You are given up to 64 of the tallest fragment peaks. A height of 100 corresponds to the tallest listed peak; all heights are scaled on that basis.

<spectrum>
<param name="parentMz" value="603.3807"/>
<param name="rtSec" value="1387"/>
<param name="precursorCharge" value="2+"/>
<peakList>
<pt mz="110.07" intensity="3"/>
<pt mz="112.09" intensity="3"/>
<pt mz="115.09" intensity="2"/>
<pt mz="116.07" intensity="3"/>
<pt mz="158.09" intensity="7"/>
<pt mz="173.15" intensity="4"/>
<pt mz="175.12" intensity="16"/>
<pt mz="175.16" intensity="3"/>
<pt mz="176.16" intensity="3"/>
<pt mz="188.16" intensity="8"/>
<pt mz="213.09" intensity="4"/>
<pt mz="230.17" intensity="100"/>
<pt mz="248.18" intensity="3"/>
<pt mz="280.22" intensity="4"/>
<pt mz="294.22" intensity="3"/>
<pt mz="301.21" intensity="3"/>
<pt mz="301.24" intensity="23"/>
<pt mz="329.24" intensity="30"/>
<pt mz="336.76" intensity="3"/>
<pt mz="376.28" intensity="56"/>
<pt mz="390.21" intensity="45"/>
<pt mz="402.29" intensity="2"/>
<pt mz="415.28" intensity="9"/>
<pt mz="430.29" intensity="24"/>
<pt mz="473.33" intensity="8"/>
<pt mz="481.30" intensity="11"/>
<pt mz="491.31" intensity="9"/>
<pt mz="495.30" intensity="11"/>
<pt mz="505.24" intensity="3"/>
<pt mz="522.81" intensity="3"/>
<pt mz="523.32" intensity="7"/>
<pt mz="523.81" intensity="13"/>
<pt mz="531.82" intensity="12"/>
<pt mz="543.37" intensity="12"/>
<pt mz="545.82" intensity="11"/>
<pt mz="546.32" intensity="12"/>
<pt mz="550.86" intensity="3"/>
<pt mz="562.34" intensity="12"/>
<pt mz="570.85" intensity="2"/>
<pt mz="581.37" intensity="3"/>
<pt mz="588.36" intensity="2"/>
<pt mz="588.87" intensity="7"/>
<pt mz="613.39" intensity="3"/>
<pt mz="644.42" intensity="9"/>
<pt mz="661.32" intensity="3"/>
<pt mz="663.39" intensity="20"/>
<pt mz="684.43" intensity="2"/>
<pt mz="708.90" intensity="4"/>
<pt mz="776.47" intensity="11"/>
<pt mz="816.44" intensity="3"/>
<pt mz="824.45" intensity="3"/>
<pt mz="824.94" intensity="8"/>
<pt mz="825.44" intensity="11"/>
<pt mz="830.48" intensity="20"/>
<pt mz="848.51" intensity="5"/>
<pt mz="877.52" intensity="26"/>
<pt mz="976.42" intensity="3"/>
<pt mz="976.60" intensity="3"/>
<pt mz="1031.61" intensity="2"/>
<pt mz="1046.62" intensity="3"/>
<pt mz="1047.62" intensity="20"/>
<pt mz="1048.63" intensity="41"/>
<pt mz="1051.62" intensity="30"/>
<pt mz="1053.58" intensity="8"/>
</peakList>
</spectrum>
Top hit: [TMT6plex]-VTITADK[TMT6plex]
How sure: 0.50
Could also be: [TMT6plex]-VTLTADK[TMT6plex] (prob. 0.50)
Observed mass: 1204.747 Da
Identified fragments, taking the likeliest candidate: 230.17 = cleaved tag; 301.24 = a1; 329.24 = b1; 376.28 = y1; 402.29 = a2; 430.29 = b2; 491.31 = y2; 543.37 = b3; 562.34 = y3; 644.42 = b4; 663.39 = y4; 776.47 = y5; 830.48 = b6; 877.52 = y6

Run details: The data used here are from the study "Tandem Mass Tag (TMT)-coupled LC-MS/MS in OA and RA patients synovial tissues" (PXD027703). Sample source (organism): Homo sapiens. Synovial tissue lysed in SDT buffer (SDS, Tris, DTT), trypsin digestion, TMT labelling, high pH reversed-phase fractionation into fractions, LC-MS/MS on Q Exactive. Conditions of this sample: run type: fraction series; material: synovial tissue; mixed groups: rheumatoid arthritis pools and osteoarthritis pools; extract: high pH reversed-phase peptide fraction. The digesting enzyme was trypsin. Run on Q Exactive, fragmented with HCD.